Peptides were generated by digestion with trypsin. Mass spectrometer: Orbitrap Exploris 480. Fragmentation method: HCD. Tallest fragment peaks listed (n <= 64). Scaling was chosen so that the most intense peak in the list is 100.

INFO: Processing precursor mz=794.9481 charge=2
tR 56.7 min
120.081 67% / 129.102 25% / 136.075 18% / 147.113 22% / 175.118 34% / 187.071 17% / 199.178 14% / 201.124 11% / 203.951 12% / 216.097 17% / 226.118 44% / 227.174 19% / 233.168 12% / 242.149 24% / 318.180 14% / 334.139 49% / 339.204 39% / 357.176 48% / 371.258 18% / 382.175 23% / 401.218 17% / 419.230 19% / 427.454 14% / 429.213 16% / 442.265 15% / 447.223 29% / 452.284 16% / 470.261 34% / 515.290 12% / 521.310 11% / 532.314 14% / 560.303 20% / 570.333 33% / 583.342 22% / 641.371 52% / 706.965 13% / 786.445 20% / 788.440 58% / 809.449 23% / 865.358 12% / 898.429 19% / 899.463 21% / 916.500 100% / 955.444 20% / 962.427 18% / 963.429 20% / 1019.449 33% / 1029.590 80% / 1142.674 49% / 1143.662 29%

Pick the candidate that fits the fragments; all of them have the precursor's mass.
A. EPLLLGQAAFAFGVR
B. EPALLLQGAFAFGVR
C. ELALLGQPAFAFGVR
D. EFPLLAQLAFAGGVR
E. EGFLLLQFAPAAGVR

Candidate E.

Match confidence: confident
Assignments: 120.081 is imm(F) | 175.118 is y1 | 187.071 is b2 | 199.178 is int LL-CO | 227.174 is int LL | 318.180 is int GFL | 334.139 is b3 | 419.230 is a4 | 429.213 is b4-H2O | 447.223 is b4 | 515.290 is y10^2 | 532.314 is a5 | 560.303 is b5 | 570.333 is y6 | 641.371 is y7 | 788.440 is y8 | 899.463 is y9-NH3 | 916.500 is y9 | 1029.590 is y10 | 1142.674 is y11
Probably mixed in: LQDILPQIISQLGPDNM[Oxidation]DNLK, charge 3, m/z 794.42; its peaks: 147.113 is y1 | 242.149 is b2 | 357.176 is b3 | 470.261 is b4 | 583.342 is b5 | 962.427 is y8 | 1019.449 is y9